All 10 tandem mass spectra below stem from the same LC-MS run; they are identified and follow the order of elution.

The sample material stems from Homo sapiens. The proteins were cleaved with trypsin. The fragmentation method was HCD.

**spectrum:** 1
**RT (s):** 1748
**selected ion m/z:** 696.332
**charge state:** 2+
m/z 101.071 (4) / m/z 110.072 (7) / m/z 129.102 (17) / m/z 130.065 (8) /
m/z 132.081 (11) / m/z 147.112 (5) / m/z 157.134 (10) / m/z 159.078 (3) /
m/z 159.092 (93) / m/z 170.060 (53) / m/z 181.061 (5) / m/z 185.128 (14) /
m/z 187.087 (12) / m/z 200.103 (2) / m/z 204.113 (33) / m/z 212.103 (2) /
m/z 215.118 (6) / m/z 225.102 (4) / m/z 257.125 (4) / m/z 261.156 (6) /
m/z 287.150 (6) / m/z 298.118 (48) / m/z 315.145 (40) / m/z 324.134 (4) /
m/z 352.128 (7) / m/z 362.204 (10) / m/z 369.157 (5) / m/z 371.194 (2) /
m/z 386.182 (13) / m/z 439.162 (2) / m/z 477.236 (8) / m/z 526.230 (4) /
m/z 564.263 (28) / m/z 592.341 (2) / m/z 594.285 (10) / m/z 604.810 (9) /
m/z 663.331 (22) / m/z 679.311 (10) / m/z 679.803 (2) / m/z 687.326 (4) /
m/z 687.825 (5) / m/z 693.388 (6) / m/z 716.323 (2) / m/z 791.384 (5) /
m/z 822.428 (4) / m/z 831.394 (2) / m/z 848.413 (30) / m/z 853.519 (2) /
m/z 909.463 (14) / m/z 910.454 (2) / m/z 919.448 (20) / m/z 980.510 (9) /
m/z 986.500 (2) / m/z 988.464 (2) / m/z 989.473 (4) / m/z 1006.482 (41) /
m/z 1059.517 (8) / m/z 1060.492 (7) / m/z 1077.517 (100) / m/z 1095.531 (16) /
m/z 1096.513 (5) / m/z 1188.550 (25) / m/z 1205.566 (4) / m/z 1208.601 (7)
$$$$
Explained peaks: 147.112: y1 +K, 261.156: y2 +N, 362.204: y3 +T, 477.236: y4 +D, 564.263: y5 +S, 663.331: y6 +V, 791.384: y7 +Q, 848.413: y8 +G, 919.448: y9 +A, 1006.482: y10 +S, 1077.517: y11 +A, 1205.566: y12 +Q, 315.145: b2 +WQ, 386.182: b3 +A, 129.102: y1-H2O, 831.394: y8-NH3, 988.464: y10-H2O, 1059.517: y11-H2O, 1060.492: y11-NH3, 1188.550: y12-NH3, 594.285: y12-H2O²⁺, 298.118: b2-NH3, 369.157: b3-NH3, 287.150: a2, 687.326: precursor-H2O²⁺, 687.825: precursor-NH3²⁺, 159.078: internal-AS, 200.103: internal-QA, 257.125: internal-AGQ, 101.071: immonium Q, 159.092: immonium W
Putative IDs:
- WQASAGQVSDTNK: confident
Mods: none; Cleavages seen: 12 of 12; Protein's organism: Homo sapiens

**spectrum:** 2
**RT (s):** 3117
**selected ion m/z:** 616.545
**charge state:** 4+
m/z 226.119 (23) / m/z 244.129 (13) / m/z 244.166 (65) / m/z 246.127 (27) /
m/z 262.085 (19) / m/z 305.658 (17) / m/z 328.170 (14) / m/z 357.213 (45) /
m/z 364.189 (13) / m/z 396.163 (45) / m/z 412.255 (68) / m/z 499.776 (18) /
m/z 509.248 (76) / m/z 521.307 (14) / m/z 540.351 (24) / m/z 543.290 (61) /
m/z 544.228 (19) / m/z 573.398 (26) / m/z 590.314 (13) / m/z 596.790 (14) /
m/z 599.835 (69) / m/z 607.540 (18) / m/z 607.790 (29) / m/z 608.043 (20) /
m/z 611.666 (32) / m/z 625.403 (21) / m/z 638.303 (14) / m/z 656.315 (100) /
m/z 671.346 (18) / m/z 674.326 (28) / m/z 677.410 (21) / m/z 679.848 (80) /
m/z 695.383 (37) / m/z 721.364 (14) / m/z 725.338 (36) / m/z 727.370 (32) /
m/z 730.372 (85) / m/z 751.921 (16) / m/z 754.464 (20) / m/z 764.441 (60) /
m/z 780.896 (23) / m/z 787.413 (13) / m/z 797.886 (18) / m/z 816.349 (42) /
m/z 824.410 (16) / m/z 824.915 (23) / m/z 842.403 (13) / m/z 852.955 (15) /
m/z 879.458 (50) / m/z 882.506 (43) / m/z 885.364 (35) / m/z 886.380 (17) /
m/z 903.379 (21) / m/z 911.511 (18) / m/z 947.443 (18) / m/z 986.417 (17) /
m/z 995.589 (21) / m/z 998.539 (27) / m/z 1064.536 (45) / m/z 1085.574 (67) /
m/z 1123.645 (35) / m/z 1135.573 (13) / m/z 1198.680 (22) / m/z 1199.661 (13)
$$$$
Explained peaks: 244.166: y2 +PK, 412.255: y4 +PA, 540.351: y5 +K, 677.410: y6 +H, 764.441: y7 +S, 911.511: y8 +F, 998.539: y9 +S, 499.776: y9²⁺, 1085.574: y10 +S, 543.290: y10²⁺, 599.835: y11²⁺ +L, 679.848: y12²⁺ +C[+57.0215], 730.372: y13²⁺ +T, 780.896: y14²⁺ +T, 824.410: y15²⁺ +S, 396.163: b4, 509.248: b5 +L, 656.315: b6 +F, 816.349: b7 +C[+57.0215], 903.379: b8 +S, 721.364: y13-H2O²⁺, 638.303: b6-H2O, 885.364: b8-H2O, 986.417: b9-H2O, 262.085: internal-TC[+57.0215], 824.915: y15²⁺ iso1
Putative IDs:
- [+43.0058]-GSAHLFC[+57.0215]STTC[+57.0215]LSSFSHKPAPK: confident
Mods: carbamylation on the N-terminus, carbamidomethylation on C7 and carbamidomethylation on C11; Cleavages seen: 16 of 21; Protein's organism: Homo sapiens

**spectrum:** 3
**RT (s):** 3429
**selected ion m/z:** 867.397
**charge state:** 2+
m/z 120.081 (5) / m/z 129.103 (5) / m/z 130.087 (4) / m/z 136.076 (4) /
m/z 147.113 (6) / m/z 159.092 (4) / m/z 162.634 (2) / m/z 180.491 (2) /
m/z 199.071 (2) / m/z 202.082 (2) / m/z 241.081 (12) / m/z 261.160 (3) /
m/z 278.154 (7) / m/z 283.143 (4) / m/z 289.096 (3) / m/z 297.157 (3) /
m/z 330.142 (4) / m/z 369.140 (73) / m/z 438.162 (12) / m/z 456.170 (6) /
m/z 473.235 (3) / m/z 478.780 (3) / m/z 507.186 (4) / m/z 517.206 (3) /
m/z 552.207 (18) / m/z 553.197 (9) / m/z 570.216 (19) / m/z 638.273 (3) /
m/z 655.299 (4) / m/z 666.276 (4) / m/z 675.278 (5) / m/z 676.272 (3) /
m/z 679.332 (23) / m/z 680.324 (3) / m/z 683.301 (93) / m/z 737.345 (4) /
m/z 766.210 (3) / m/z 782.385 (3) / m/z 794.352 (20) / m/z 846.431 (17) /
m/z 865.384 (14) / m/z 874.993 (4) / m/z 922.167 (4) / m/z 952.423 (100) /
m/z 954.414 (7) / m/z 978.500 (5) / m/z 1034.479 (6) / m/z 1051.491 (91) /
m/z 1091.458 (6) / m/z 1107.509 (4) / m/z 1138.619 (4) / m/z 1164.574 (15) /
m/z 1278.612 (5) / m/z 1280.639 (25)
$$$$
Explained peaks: 147.113: y1 +K, 278.154: y2 +M, 679.332: y5 +C[+57.0215]QI, 794.352: y6 +D, 865.384: y7 +A, 952.423: y8 +S, 1051.491: y9 +V, 1164.574: y10 +I, 1278.612: y11 +N, 241.081: b2 +[-17.0265]-QE, 369.140: b3 +Q, 456.170: b4 +S, 570.216: b5 +N, 683.301: b6 +I, 129.103: y1-H2O, 130.087: y1-NH3, 438.162: b4-H2O, 552.207: b5-H2O, 553.197: b5-NH3, 666.276: b6-NH3, 202.082: internal-SN, 289.096: internal-C[+57.0215]Q, 330.142: internal-QSN, 517.206: internal-DC[+57.0215]QI
Putative IDs:
- [-17.0265]-QEQSNIVSADC[+57.0215]QIMK: confident
Mods: cyclisation to pyroglutamate on the N-terminus and carbamidomethylation on C11; Cleavages seen: 11 of 14; Protein's organism: Homo sapiens

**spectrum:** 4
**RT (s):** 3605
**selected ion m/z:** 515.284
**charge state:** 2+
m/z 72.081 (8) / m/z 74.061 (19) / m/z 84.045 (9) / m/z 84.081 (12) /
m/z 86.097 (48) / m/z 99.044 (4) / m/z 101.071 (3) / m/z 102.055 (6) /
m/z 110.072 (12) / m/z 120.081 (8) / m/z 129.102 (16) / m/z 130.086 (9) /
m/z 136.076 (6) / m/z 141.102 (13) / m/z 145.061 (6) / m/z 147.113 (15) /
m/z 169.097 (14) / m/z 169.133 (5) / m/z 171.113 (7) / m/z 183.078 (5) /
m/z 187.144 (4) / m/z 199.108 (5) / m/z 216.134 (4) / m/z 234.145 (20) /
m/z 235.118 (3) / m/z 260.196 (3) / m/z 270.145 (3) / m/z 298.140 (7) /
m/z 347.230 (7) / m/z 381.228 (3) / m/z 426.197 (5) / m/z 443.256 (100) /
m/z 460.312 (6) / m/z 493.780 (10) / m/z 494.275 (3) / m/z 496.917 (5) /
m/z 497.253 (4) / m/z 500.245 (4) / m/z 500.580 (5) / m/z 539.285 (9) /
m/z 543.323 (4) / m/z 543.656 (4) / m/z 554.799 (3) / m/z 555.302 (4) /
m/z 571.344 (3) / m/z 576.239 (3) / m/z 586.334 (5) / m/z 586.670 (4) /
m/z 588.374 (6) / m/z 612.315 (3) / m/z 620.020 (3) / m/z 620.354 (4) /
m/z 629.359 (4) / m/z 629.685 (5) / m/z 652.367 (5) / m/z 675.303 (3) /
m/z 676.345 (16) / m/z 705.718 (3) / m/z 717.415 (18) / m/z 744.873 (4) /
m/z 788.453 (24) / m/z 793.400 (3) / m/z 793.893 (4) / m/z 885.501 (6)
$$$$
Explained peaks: 147.113: y1 +K, 234.145: y2 +S, 347.230: y3 +L, 460.312: y4 +L, 588.374: y5 +Q, 717.415: y6 +E, 788.453: y7 +A, 885.501: y8 +P, 443.256: y8²⁺, 145.061: b1 +[+43.0058]-T, 129.102: y1-H2O, 130.086: y1-NH3, 216.134: y2-H2O, 571.344: y5-NH3, 141.102: internal-PA-CO, 169.097: internal-PA, 298.140: internal-PAE, 426.197: internal-PAEQ, 539.285: internal-PAEQL, 652.367: internal-PAEQLL, 74.061: immonium T, 84.045: immonium E-H2O, 84.081: immonium K-NH3, 86.097: immonium L/I, 101.071: immonium Q, 102.055: immonium E
Putative IDs:
- [+43.0058]-TPAEQLLSK: confident
Mods: carbamylation on the N-terminus; Cleavages seen: 8 of 8; Protein's organism: Homo sapiens

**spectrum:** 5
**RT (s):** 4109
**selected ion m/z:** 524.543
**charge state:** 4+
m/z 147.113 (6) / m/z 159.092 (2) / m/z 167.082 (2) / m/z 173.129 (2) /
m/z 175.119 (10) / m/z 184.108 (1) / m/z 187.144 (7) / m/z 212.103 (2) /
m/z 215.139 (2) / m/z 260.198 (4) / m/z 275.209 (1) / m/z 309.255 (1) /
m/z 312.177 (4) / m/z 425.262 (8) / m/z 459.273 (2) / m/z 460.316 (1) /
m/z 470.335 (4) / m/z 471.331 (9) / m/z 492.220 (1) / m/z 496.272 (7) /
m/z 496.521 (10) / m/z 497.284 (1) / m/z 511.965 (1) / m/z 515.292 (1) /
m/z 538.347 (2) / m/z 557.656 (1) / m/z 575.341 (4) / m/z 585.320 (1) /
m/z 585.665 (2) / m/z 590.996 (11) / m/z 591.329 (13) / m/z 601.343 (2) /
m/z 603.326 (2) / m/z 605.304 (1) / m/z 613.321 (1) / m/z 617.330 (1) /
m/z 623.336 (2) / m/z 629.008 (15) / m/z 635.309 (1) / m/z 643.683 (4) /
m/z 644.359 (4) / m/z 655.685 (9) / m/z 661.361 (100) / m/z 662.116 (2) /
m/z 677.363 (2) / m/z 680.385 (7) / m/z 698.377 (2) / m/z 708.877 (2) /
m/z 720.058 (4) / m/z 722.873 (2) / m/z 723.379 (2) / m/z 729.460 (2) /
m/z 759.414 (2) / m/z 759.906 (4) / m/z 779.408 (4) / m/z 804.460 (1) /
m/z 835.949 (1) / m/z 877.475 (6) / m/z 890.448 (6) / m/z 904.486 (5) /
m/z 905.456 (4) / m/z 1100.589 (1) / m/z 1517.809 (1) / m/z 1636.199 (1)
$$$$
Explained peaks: 175.119: y1 +R, 312.177: y2 +H, 425.262: y3 +L, 538.347: y4 +L, 698.377: y5 +C[+57.0215], 1517.809: y11, 759.414: y11²⁺, 590.996: y13³⁺ +PR, 629.008: y14³⁺ +N, 661.361: y15³⁺ +P, 496.272: y15⁴⁺, 779.408: b12²⁺, 835.949: b13²⁺ +L, 677.363: y10-NH3²⁺, 877.475: y13-NH3²⁺, 184.108: internal-PN-CO, 212.103: internal-PN, 496.521: y15⁴⁺ iso1, 591.329: y13³⁺ iso1
Putative IDs:
- IPNPRFQRLFQC[+57.0215]LLHR: confident
Mods: carbamidomethylation on C12; Cleavages seen: 9 of 15; Protein's organism: Homo sapiens

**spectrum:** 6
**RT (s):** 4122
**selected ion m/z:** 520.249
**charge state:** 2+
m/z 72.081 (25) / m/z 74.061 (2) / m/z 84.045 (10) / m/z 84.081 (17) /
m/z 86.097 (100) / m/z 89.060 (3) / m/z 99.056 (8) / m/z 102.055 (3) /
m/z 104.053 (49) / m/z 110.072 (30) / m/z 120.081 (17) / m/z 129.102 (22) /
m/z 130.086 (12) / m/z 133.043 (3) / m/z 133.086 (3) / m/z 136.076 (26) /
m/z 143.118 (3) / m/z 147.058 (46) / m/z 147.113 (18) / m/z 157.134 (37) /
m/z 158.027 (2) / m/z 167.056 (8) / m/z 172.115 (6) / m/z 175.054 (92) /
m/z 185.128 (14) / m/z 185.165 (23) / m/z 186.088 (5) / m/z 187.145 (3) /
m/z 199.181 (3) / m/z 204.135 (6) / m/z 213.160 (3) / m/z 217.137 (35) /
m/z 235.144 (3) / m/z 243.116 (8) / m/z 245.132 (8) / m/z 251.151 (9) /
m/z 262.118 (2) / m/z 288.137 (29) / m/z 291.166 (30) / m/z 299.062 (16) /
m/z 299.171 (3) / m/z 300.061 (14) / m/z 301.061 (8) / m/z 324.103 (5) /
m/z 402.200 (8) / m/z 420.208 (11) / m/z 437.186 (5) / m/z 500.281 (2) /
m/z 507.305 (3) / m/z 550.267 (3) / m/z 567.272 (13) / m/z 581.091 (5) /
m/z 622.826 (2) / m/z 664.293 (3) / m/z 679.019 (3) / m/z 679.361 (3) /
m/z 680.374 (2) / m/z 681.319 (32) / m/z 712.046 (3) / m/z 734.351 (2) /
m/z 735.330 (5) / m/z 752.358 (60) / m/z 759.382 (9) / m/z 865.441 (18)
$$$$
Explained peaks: 147.113: y1 +K, 204.135: y2 +G, 291.166: y3 +S, 420.208: y4 +E, 567.272: y5 +F, 681.319: y6 +N, 752.358: y7 +A, 865.441: y8 +L, 175.054: b1 +[+43.0058]-M, 288.137: b2 +L, 129.102: y1-H2O, 130.086: y1-NH3, 402.200: y4-H2O, 664.293: y6-NH3, 734.351: y7-H2O, 735.330: y7-NH3, 147.058: a1, 157.134: internal-LA-CO, 185.128: internal-LA, 186.088: internal-AN, 262.118: internal-NF, 299.171: internal-LAN, 84.045: immonium E-H2O, 84.081: immonium K-NH3, 86.097: immonium L/I, 102.055: immonium E, 104.053: immonium M, 120.081: immonium F
Putative IDs:
- [+43.0058]-MLANFESGK: confident
Mods: carbamylation on the N-terminus; Cleavages seen: 8 of 8; Protein's organism: Homo sapiens

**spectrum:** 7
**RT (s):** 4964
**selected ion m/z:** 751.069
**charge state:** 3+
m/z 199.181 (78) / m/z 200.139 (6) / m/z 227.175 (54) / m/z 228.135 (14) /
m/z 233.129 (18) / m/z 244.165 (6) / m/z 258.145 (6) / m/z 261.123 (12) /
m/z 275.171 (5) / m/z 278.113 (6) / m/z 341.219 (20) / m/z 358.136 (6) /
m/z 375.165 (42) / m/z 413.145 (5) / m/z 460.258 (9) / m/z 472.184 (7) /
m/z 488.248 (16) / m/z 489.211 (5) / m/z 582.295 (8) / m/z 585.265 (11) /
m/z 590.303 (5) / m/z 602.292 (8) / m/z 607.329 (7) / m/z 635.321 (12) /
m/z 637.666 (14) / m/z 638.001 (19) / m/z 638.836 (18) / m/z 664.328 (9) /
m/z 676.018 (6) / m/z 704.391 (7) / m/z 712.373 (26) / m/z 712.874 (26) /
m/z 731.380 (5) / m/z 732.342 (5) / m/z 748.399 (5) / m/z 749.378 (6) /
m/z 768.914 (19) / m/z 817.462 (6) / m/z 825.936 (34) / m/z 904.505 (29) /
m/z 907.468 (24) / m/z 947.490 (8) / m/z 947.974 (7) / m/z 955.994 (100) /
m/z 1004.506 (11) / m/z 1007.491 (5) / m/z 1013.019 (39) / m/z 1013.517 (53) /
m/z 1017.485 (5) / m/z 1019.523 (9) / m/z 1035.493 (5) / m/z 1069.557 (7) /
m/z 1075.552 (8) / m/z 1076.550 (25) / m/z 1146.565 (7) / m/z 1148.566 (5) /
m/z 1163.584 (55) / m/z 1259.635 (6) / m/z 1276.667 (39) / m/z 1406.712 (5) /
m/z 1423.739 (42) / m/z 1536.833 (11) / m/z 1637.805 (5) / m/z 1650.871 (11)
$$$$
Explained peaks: 275.171: y2 +QK, 704.391: y5 +RC[+57.0215]L, 904.505: y7 +SL, 1019.523: y8 +D, 1076.550: y9 +G, 1163.584: y10 +S, 582.295: y10²⁺, 1276.667: y11 +L, 638.836: y11²⁺, 1423.739: y12 +F, 712.373: y12²⁺, 1536.833: y13 +L, 768.914: y13²⁺, 1650.871: y14 +N, 825.936: y14²⁺, 907.468: y15²⁺ +Y, 955.994: y16²⁺ +P, 637.666: y16³⁺, 1013.019: y17²⁺ +N, 1069.557: y18²⁺ +L, 227.175: b2 +IL, 341.219: b3 +N, 258.145: y2-NH3, 1146.565: y10-NH3, 1259.635: y11-NH3, 1406.712: y12-NH3, 1004.506: y17-NH3²⁺, 199.181: a2, 200.139: internal-LN-CO, 228.135: internal-LN, 233.129: internal-PY-CO, 261.123: internal-PY, 278.113: internal-YN, 375.165: internal-NPY, 488.248: internal-LNPY, 489.211: internal-NPYN, 635.321: internal-PYNLF, 748.399: internal-PYNLFL, 638.001: y16³⁺ iso1, 712.874: y12²⁺ iso1, 1013.517: y17²⁺ iso1
Putative IDs:
- ILNPYNLFLSGDSLRC[+57.0215]LQK: confident
Mods: carbamidomethylation on C16; Cleavages seen: 14 of 18; Protein's organism: Homo sapiens

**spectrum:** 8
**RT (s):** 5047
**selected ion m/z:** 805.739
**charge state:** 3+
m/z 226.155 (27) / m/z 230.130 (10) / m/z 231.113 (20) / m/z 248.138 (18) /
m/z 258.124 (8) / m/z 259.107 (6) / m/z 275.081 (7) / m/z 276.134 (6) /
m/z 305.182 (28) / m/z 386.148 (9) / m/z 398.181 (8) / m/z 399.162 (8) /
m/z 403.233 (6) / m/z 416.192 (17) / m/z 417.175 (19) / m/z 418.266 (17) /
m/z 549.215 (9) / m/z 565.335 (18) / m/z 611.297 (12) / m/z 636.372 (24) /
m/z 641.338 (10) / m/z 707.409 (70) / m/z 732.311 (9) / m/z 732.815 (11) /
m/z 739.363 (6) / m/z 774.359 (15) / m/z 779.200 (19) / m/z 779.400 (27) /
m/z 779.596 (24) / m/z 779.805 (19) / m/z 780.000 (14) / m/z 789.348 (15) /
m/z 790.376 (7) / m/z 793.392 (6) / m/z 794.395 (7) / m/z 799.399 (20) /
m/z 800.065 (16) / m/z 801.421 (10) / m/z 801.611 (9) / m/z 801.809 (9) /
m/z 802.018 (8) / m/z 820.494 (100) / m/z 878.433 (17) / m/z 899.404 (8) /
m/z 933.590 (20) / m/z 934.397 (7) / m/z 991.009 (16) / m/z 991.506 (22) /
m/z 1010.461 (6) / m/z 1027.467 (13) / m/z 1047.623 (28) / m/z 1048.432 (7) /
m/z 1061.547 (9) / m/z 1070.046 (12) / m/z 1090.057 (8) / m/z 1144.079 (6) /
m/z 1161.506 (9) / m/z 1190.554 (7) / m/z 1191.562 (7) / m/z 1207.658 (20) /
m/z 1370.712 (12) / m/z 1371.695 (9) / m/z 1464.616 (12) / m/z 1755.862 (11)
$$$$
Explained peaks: 305.182: y3 +GTK, 418.266: y4 +I, 565.335: y5 +F, 636.372: y6 +A, 707.409: y7 +A, 820.494: y8 +I, 933.590: y9 +I, 1047.623: y10 +N, 1207.658: y11 +C[+57.0215], 1370.712: y12 +Y, 1755.862: y15 +PC[+57.0215]Q, 878.433: y15²⁺, 991.009: y17²⁺ +PK, 1070.046: y19²⁺ +GT, 276.134: b2 +QF, 258.124: b2-H2O, 259.107: b2-NH3, 416.192: b4-H2O, 417.175: b4-NH3, 641.338: b6-H2O, 899.404: b8-NH3, 1027.467: b9-NH3, 1464.616: b12-NH3, 732.311: b12-H2O²⁺, 732.815: b12-NH3²⁺, 789.348: b13-NH3²⁺, 248.138: a2, 799.399: precursor-H2O³⁺, 226.155: internal-PK, 275.081: internal-C[+57.0215]N, 386.148: internal-PC[+57.0215]Q, 403.233: internal-IAAF, 549.215: internal-PC[+57.0215]QY, 611.297: internal-PKPC[+57.0215]Q, 774.359: internal-PKPC[+57.0215]QY, 991.506: y17²⁺ iso1
Putative IDs:
- QFGTPKPC[+57.0215]QYC[+57.0215]NIIAAFIGTK picked at isotope +1: probable
Mods: carbamidomethylation on C8 and carbamidomethylation on C11; Cleavages seen: 13 of 20; Protein's organism: Homo sapiens

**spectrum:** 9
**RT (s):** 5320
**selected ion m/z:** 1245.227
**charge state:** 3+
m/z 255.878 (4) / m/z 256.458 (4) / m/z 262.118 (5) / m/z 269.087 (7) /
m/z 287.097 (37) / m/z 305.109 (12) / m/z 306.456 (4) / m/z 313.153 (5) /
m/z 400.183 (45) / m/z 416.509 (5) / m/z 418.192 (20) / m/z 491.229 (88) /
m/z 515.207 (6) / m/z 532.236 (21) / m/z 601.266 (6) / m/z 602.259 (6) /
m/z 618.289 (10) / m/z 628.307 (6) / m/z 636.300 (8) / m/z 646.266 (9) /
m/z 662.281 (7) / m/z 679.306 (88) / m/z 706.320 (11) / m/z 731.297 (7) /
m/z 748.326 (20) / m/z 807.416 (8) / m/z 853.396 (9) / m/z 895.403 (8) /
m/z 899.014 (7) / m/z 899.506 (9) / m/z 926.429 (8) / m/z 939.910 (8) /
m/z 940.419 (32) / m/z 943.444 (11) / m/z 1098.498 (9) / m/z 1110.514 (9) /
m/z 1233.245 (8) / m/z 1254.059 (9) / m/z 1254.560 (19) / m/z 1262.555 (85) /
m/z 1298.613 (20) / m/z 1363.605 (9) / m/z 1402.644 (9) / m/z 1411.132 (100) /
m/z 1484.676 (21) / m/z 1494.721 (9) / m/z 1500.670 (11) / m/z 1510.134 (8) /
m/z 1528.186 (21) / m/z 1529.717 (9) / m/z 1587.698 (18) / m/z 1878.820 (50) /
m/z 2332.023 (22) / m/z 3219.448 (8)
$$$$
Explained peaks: 491.229: y4, 706.320: y6 +SQ, 853.396: y7 +F, 940.419: y8 +S, 1110.514: y10 +GL, 1298.613: y12 +TS, 1500.670: y14 +SD, 1587.698: y15 +S, 1878.820: y18 +PGH, 939.910: y18²⁺, 1262.555: y24²⁺, 1411.132: y27²⁺ +PSL, 1484.676: y28²⁺ +F, 1528.186: y29²⁺ +S, 305.109: b3 +[+43.0058]-SSS, 418.192: b4 +L, 532.236: b5 +N, 679.306: b6 +F, 601.266: y5-H2O, 602.259: y5-NH3, 1254.059: y24-NH3²⁺, 1402.644: y27-NH3²⁺, 287.097: b3-H2O, 400.183: b4-H2O, 515.207: b5-NH3, 662.281: b6-NH3, 748.326: b7-H2O, 895.403: b8-H2O, 262.118: internal-NF, 313.153: internal-SQP, 646.266: internal-PTMGQM, 1254.560: y24-NH3²⁺ iso1
Putative IDs:
- [+43.0058]-SSSLNFSFPSLPTMGQMPGHSSDTSGLSFSQPSC[+57.0215]K: probable
Mods: carbamylation on the N-terminus and carbamidomethylation on C34; Cleavages seen: 16 of 34; Protein's organism: Homo sapiens

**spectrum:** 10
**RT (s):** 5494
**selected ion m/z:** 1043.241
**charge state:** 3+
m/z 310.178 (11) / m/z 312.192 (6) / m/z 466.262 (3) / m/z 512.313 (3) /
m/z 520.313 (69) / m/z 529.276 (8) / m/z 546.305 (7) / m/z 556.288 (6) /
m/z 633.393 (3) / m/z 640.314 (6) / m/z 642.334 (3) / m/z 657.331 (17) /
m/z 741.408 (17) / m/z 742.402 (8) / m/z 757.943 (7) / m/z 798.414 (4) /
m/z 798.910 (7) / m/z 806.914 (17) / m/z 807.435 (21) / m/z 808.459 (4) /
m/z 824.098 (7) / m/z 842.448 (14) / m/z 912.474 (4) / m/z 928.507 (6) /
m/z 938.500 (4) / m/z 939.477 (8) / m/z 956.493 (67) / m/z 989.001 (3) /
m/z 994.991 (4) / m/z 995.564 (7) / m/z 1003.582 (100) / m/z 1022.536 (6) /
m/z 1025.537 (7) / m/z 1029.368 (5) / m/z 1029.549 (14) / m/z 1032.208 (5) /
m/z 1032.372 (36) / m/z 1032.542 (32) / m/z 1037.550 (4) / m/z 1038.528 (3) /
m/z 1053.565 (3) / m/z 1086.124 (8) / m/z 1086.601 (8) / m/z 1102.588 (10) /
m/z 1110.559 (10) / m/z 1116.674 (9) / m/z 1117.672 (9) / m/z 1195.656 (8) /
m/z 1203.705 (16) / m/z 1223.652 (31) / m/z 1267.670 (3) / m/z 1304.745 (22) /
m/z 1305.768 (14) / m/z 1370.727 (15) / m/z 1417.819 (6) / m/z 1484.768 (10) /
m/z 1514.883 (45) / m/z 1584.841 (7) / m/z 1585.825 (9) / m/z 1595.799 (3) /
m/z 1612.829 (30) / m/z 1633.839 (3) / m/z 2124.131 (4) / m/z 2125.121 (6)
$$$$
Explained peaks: 310.178: y2 +YK, 520.313: y4 +PI, 633.393: y5 +I, 1003.582: y9, 1116.674: y10 +L, 1203.705: y11 +S, 1304.745: y12 +T, 1417.819: y13 +L, 1514.883: y14 +P, 757.943: y14²⁺, 1086.124: y20²⁺, 642.334: b5, 741.408: b6 +V, 842.448: b7 +T, 956.493: b8 +N, 1053.565: b9 +P, 1110.559: b10 +G, 1223.652: b11 +L, 1370.727: b12 +F, 1484.768: b13 +N, 1612.829: b14 +Q, 806.914: b14²⁺, 2124.131: b19, 938.500: b8-H2O, 939.477: b8-NH3, 1595.799: b14-NH3, 798.414: b14-NH3²⁺, 1102.588: b20-NH3²⁺, 1195.656: a11, 312.192: internal-PLT, 529.276: internal-PGLFN, 657.331: internal-PGLFNQ, 798.910: b14-NH3²⁺ iso1, 1117.672: y10 iso1, 2125.121: b19 iso1
Putative IDs:
- ALRDWVTNPGLFNQPLTSLPVSSIPIYK picked at isotope +1: probable
Mods: none; Cleavages seen: 18 of 27; Protein's organism: Homo sapiens